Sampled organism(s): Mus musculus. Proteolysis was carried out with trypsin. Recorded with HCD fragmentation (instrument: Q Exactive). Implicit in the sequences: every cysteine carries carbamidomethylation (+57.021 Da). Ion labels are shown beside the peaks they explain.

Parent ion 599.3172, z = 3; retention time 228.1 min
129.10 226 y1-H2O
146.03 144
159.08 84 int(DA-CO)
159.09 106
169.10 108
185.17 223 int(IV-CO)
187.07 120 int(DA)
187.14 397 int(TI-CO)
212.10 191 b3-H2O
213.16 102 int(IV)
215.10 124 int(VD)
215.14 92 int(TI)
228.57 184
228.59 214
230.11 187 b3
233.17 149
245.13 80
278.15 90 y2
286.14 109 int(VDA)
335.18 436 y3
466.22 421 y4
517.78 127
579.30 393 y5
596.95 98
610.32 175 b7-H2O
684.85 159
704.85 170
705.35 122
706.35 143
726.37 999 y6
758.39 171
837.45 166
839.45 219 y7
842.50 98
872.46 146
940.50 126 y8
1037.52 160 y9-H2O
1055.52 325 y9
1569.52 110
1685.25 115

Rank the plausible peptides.
GATIVDALDTLFIMGMK
Confidence in the match: high, 99%